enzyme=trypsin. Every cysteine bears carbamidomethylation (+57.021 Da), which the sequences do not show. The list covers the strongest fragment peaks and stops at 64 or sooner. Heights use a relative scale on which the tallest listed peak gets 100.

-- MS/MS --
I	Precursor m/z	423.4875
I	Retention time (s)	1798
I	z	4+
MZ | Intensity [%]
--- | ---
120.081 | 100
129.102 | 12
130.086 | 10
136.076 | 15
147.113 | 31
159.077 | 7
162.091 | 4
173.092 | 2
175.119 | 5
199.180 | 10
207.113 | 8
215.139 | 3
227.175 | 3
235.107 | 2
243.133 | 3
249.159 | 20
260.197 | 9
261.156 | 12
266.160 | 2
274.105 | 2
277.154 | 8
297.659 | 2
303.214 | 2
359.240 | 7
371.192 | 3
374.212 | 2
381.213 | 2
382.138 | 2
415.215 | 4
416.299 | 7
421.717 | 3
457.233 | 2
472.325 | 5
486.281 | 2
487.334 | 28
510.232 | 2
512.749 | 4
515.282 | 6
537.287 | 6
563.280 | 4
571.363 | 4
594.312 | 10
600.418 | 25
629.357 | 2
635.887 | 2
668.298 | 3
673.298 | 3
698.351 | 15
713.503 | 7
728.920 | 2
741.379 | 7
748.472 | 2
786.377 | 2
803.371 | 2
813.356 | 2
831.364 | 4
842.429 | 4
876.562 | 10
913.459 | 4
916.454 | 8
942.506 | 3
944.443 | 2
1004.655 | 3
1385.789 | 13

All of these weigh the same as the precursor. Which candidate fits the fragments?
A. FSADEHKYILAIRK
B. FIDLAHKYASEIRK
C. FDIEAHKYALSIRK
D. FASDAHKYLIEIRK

Option A.

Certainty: very high
Matched peaks: immonium F at 120.08 | y1-H2O at 129.10 | y1-NH3 at 130.09 | immonium Y at 136.08 | y1 at 147.11 | int SA at 159.08 | int IL-CO at 199.18 | a2 at 207.11 | int IL at 227.18 | b2 at 235.11 | int YI-CO at 249.16 | int HK at 266.16 | int SAD at 274.11 | int YI at 277.15 | y2 at 303.21 | int DEH at 382.14 | y3 at 416.30 | y12+++ at 486.28 | y4 at 487.33 | int DEHK at 510.23 | y9++ at 571.36 | y5 at 600.42 | y10++ at 635.89 | y6 at 713.50 | y12++ at 728.92 | y7 at 876.56 | y8 at 1004.66 | y11 at 1385.79